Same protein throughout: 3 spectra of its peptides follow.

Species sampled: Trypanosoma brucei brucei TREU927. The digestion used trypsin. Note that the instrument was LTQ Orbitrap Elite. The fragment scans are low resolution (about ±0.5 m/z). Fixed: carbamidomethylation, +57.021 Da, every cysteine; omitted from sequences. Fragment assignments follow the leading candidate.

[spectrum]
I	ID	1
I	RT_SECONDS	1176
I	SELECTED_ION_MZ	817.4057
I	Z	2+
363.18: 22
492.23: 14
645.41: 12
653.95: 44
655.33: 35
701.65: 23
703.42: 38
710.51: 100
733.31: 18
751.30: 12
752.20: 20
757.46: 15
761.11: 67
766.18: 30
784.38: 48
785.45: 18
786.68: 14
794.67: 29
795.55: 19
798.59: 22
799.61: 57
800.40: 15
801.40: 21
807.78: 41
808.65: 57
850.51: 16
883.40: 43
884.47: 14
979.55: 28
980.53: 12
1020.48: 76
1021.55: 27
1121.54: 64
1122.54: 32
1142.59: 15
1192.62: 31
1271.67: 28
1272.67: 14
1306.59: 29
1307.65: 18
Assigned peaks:
363.18 y3
492.23 y4
653.95 y11++
655.33 y5
710.51 y12++
751.30 b7
761.11 y13++
784.38 y6
785.45 y6 13C
808.65 precursor-H2O++
850.51 b8
883.40 y7
884.47 y7 13C
979.55 b9
980.53 b9 13C
1020.48 y8
1021.55 y8 13C
1121.54 y9
1122.54 y9 13C
1142.59 b10
1192.62 y10
1271.67 b11
1272.67 b11 13C
1306.59 y11
1307.65 y11 13C
Candidate: ITINATHVEYESEK [0.99]

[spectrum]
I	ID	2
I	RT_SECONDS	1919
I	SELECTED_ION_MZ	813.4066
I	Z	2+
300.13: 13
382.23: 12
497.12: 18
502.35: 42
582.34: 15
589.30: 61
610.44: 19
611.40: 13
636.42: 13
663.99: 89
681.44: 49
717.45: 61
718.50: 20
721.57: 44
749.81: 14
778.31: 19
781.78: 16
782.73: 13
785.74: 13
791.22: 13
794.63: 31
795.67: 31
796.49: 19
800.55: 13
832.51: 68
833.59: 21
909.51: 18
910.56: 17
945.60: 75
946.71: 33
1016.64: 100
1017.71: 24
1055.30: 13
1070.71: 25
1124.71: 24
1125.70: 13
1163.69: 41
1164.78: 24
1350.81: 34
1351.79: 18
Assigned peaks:
300.13 b3
502.35 y4
582.34 a5 or y10++
589.30 y5
610.44 b5
663.99 y11++
681.44 b6
717.45 y6
718.50 y6 13C
721.57 y12++
778.31 y13++
794.63 b7
832.51 y7
833.59 y7 13C
909.51 b8
945.60 y8
946.71 y8 13C
1016.64 y9
1017.71 y9 13C
1124.71 b10
1125.70 b10 13C
1163.69 y10
1164.78 y10 13C
1350.81 b12
1351.79 b12 13C
Candidate: ALDYFAIDKSPEEK [0.99]

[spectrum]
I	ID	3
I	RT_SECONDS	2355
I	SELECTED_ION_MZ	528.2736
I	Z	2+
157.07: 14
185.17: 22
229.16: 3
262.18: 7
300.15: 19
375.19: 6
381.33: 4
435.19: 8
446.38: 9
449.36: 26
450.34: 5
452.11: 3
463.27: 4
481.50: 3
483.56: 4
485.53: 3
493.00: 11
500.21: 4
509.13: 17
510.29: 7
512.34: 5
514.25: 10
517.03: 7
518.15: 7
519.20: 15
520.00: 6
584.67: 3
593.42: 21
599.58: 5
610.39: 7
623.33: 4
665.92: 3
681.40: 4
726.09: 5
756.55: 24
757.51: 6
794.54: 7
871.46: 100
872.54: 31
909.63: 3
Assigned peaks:
157.07 a2
185.17 b2
262.18 y2
300.15 b3
375.19 y3
446.38 y4
463.27 b4
493.00 y8++
519.20 precursor-H2O++
593.42 y5
610.39 b5
681.40 b6
756.55 y6
757.51 y6 13C
794.54 b7
871.46 y7
872.54 y7 13C
909.63 b8
Candidate: ALDYFAIDK [0.99]

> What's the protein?
Elongation factor TU, putative (Tb10.389.0070, Q388R1).

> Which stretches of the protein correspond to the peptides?
ALDYFAIDK (56-64), ALDYFAIDKSPEEK (56-69), ITINATHVEYESEK (73-86).

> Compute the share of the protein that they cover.
28 of 470 residues (6%).